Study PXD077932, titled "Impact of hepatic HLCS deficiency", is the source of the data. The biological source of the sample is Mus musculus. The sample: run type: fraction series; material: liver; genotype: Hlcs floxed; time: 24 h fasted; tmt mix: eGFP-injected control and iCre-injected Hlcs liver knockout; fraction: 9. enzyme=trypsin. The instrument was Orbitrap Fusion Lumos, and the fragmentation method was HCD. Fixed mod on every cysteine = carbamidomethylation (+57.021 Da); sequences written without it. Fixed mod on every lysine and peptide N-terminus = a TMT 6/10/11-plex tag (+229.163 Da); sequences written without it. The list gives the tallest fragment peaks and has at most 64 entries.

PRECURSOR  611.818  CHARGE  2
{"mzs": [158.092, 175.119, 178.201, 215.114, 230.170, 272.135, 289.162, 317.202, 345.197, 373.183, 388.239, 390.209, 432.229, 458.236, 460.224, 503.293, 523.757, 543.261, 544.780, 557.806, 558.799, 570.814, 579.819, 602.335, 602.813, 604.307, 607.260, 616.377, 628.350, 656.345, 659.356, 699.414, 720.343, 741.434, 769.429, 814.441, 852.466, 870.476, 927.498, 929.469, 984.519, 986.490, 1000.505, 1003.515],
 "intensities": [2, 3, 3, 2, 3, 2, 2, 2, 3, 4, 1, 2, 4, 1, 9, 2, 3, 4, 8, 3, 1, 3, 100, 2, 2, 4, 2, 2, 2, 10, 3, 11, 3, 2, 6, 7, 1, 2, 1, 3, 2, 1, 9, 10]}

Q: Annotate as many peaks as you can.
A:
mz,ion
175.119,y1
289.162,y3
390.209,y4
503.293,y5
616.377,y6
345.197,b1
460.224,b2
607.260,b3
720.343,b4
158.092,y1-NH3
215.114,y2-NH3
272.135,y3-NH3
373.183,y4-NH3
699.414,y7-CH4SO
814.441,y8-CH4SO
543.261,b3-CH4SO
656.345,b4-CH4SO
769.429,b5-CH4SO
870.476,b6-CH4SO
927.498,b7-CH4SO
984.519,b8-CH4SO
317.202,a1
432.229,a2
579.819,precursor-CH4SO++
602.813,precursor-H2O++
230.170,whole tag

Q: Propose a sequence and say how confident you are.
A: DDM[+15.9949]LITGGR
Reliability: confident, 99%
Runners-up: none found